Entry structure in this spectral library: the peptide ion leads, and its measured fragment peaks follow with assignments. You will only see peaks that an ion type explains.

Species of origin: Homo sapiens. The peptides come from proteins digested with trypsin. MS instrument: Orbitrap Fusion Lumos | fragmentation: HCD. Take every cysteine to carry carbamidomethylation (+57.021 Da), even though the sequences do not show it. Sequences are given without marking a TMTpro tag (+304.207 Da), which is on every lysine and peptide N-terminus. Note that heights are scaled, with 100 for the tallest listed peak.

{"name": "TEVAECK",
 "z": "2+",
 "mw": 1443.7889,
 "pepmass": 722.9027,
 "peaks": [[305.21,32,"tag ion"],[378.27,5,"a1"],[406.26,39,"b1"],[451.32,42,"y1"],[507.31,13,"a2"],[517.30,7,"b2-18"],[535.30,75,"b2"],[606.38,22,"a3"],[611.35,72,"y2"],[634.37,77,"b3"],[705.41,76,"b4"],[713.90,22,"precursor-18(2+)"],[740.39,56,"y3"],[806.46,6,"a5"],[811.43,100,"y4"],[834.45,81,"b5"],[910.50,48,"y5"],[966.49,12,"a6"],[994.48,30,"b6"],[1021.53,7,"y6-18"],[1039.54,38,"y6"]]}
Conf.: 99%

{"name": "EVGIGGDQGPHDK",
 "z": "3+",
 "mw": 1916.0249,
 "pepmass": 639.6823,
 "peaks": [[110.07,12,"immonium H"],[207.12,11,"internal PH-28"],[235.12,14,"internal PH"],[305.21,16,"tag ion"],[352.21,43,"y3(2+)"],[400.73,43,"y4(2+)"],[429.24,36,"y5(2+)"],[434.26,46,"b1"],[451.32,61,"y1"],[484.27,41,"y6-18(2+)"],[484.76,79,"y6-17(2+)"],[493.27,21,"y6(2+)"],[533.33,29,"b2"],[566.35,83,"y2"],[590.35,44,"b3"],[607.81,21,"y9(2+)"],[633.68,13,"precursor-18(3+)"],[634.01,21,"precursor-17(3+)"],[675.44,13,"a4"],[676.35,10,"b11(2+)"],[692.86,24,"y11(2+)"],[703.40,20,"y3"],[703.43,29,"b4"],[733.86,22,"b12(2+)"],[742.39,23,"y12(2+)"],[760.45,15,"b5"],[800.46,30,"y4"],[817.47,10,"b6"],[857.48,29,"y5"],[932.50,100,"b7"],[968.51,14,"y6-17"],[1032.57,8,"a8"],[1060.56,25,"b8"],[1117.58,39,"b9"],[1214.61,28,"y9"],[1384.71,12,"y11"]]}
Conf.: 99%

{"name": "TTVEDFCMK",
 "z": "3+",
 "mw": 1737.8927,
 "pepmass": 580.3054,
 "peaks": [[120.08,65,"immonium F"],[227.07,9,"internal ED-18"],[229.12,2,"internal VE"],[245.08,5,"internal ED"],[291.68,2,"y2(2+)"],[305.21,7,"tag ion"],[308.11,3,"internal FC"],[344.14,2,"internal VED"],[371.70,5,"y3(2+)"],[406.26,8,"b1"],[451.32,84,"y1"],[479.32,2,"a2"],[489.30,13,"b2-18"],[507.31,31,"b2"],[578.38,7,"a3"],[582.36,69,"y2"],[588.37,5,"b3-18"],[606.38,42,"b3"],[707.43,3,"a4"],[735.42,23,"b4"],[742.39,30,"y3"],[832.44,4,"b5-18"],[850.45,100,"b5"],[889.46,2,"y4"],[969.52,7,"a6"],[997.52,16,"b6"],[1004.48,2,"y5"],[1129.55,2,"a7"],[1157.55,3,"b7"]]}
Conf.: 99%

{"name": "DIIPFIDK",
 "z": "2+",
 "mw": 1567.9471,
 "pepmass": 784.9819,
 "peaks": [[120.08,4,"immonium F"],[183.15,14,"internal IP-28"],[211.14,4,"internal IP"],[305.21,12,"tag ion"],[420.24,53,"b1"],[451.32,45,"y1"],[473.24,4,"internal PFID"],[505.33,9,"a2"],[533.33,58,"b2"],[566.35,15,"y2"],[618.41,15,"a3"],[646.41,85,"b3"],[679.43,9,"y3"],[826.50,6,"y4"],[862.53,3,"a5"],[890.52,14,"b5"],[905.54,4,"y5-18"],[923.55,100,"y5"],[1003.62,6,"b6"],[1036.64,11,"y6"],[1118.64,9,"b7"],[1149.72,7,"y7"]]}
Conf.: 99%

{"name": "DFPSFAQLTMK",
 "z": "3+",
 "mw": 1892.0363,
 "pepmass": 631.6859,
 "peaks": [[120.08,100,"immonium F"],[191.12,5,"internal FA-28"],[197.13,4,"internal LT-18"],[200.10,9,"internal AQ"],[215.14,4,"internal LT"],[219.11,3,"internal FA"],[305.21,9,"tag ion"],[347.17,4,"internal FAQ"],[420.24,27,"b1"],[451.32,77,"y1"],[539.31,5,"a2"],[567.31,55,"b2"],[582.36,55,"y2"],[664.36,4,"b3"],[665.40,3,"y3-18"],[683.41,67,"y3"],[723.40,7,"a4"],[733.38,81,"b4-18"],[751.39,60,"b4"],[778.48,4,"y4-18"],[796.49,16,"y4"],[870.47,12,"a5"],[880.45,8,"b5-18"],[898.46,33,"b5"],[907.53,4,"y5-17"],[924.55,4,"y5"],[941.50,4,"a6"],[969.50,34,"b6"],[1097.56,13,"b7"],[1098.56,13,"b7 M+1"]]}
Conf.: 99%